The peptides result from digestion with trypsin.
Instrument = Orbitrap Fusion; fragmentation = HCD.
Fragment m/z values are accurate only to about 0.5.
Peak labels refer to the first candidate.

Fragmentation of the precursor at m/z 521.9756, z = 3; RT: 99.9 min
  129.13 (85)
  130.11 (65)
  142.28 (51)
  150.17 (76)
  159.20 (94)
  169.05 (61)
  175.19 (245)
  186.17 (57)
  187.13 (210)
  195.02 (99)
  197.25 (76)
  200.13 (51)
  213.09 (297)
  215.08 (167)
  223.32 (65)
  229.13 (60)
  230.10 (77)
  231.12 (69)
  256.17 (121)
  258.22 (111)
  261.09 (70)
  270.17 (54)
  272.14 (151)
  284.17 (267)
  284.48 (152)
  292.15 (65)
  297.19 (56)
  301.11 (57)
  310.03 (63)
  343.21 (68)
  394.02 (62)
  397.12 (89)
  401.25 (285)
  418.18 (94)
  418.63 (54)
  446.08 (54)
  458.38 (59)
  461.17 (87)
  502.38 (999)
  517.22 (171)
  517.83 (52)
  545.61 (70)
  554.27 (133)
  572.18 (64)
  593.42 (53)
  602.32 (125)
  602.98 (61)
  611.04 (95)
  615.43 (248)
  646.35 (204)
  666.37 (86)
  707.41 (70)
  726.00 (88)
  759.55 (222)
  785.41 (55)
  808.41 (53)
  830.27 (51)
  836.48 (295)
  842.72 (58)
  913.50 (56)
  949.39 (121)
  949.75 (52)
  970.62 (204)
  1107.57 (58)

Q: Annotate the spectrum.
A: y1 +R (175.19) | y3 +LL (401.25) | y4 +T (502.38) | y5 +L (615.43) | y8 +ANL (913.50) | y9 +G (970.62) | y10 +H (1107.57) | y10²⁺ (554.27) | y11²⁺ +L (611.04) | y13²⁺ +TE (726.00) | b2 +IT (215.08) | b8 (836.48) | b9 +L (949.39) | y2-H2O (270.17) | y12-H2O²⁺ (666.37) | a2 (187.13)

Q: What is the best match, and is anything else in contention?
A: ITELHGANLLTLLR
How sure: 99%

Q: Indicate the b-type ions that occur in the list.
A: b2, b8 and b9.

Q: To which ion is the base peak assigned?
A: m/z 502.38 is assigned as y4, that is, the last 4 residues (TLLR), charge 1+.

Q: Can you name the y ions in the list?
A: y1, y3, y4, y5, y8, y9, y10, y11 and y13.